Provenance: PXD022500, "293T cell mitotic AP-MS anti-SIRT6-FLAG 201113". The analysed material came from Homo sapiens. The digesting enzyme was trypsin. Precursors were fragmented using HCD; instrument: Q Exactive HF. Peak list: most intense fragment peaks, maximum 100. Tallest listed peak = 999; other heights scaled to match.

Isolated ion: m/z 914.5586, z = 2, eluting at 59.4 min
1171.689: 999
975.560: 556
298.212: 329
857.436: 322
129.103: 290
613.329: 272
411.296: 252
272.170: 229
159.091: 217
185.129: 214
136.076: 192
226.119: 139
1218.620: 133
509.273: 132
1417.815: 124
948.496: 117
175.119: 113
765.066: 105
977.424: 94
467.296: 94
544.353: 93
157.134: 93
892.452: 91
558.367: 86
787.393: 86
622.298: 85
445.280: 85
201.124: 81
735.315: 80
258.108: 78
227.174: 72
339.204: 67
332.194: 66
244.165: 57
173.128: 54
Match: AIIIFVPVPQLKSFQK 90%
Modified residues: none
Molecular formula: C90H146N20O20
Monoisotopic mass: 1827.1022 Da
Precursor mass error: +0.2 ppm
Explained intensity: 57%
Bonds covered: 7 of 15
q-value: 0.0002
Species: Homo sapiens
Order not fixed by the main ion series: A1-I2, P7-V8, P9-K12, S13-K16
Peak annotations:
129.103 y1-H2O
157.134 a2
185.129 b2
226.119 internal PQ
227.174 internal II
298.212 b3
339.204 internal PQL
411.296 b4
467.296 internal PQLK
509.273 y4
558.367 b5
975.560 y8
1171.689 y10
1417.815 y12